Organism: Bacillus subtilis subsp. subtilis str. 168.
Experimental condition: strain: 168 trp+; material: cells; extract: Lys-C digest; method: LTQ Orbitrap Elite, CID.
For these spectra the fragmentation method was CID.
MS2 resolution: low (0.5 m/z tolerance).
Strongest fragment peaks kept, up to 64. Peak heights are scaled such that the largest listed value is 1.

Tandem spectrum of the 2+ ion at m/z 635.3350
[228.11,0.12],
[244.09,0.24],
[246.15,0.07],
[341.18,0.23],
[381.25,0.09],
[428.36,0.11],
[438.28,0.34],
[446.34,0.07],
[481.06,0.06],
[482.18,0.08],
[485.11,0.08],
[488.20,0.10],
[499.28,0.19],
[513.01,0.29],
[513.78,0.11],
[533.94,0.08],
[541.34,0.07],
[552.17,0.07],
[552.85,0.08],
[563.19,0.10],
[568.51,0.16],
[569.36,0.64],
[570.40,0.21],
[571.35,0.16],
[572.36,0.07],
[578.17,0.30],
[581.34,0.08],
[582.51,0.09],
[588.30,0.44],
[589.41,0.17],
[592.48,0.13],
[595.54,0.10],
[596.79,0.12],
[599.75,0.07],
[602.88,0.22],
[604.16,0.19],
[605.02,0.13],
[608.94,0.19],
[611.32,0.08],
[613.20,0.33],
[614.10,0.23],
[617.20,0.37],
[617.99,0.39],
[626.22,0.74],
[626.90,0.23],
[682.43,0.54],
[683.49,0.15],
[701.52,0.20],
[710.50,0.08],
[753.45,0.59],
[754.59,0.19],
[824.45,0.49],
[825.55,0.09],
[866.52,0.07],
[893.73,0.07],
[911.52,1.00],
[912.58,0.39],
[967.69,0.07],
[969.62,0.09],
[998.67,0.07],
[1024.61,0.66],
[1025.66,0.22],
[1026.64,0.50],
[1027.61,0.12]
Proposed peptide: [Carbamidomethyl]-STLSAAIMGHPK
Confidence in the match: 0.60
Identified fragments:
ion	m/z
y2	244.09
y3	381.25
y4	438.28
y5	569.36
y6	682.43
y7	753.45
y8	824.45
y9	911.52
y10	1024.61
y10(2+)	513.01
b2	246.15
b4	446.34
b6	588.30
b7	701.52
b10	1026.64
y5-17	552.17
b2-18	228.11
b3-18	341.18
b5-18	499.28
a10	998.67
parent-18(2+)	626.22
y5 M+1	570.40
b6 M+1	589.41
y6 M+1	683.49
y7 M+1	754.59
y8 M+1	825.55
y9 M+1	912.58
y10 M+1	1025.66
b10 M+1	1027.61